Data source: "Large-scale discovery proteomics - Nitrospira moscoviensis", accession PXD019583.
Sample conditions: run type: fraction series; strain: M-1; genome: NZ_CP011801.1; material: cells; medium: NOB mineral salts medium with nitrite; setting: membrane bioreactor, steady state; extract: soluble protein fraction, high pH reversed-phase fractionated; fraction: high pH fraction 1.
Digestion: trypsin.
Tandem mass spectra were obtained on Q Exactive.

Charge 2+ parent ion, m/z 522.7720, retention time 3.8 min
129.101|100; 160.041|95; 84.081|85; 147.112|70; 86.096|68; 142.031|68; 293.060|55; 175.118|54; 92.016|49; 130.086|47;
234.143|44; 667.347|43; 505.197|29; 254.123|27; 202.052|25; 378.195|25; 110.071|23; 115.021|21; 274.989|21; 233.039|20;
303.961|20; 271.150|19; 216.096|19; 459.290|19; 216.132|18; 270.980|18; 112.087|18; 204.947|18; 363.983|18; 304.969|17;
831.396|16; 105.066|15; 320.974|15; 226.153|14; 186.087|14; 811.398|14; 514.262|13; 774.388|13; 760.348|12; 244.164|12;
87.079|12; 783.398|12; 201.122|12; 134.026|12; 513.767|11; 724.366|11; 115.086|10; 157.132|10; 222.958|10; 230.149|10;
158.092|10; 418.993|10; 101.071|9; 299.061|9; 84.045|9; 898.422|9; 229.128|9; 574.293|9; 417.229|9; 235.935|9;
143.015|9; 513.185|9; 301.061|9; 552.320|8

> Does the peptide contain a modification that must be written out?
Modifications to report: none.

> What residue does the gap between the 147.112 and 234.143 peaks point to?
The step is 87.031; serine (S) has residue mass 87.032 and matches it.

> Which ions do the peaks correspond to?
147.112 -> y1 +K, 234.143 -> y2 +S, 378.195 -> y4 +GS, 774.388 -> y8, 271.150 -> b2 +NR, 552.320 -> b5 +PAI, 667.347 -> b6 +D, 724.366 -> b7 +G, 811.398 -> b8 +S, 898.422 -> b9 +S, 129.101 -> y1-H2O, 130.086 -> y1-NH3, 216.132 -> y2-H2O, 254.123 -> b2-NH3, 513.767 -> p-H2O^2, 514.262 -> p-NH3^2, 84.081 -> immonium K-NH3, 86.096 -> immonium L/I, 112.087 -> immonium R-NH3

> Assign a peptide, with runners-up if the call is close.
{"NRPAIDGSSK": 0.99}

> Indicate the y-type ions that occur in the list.
y1, y2, y4 and y8.

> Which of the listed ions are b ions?
b2, b5, b6, b7, b8 and b9.

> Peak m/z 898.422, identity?
m/z 898.422 corresponds to b9, i.e. the first 9 residues (NRPAIDGSS), charge 1+.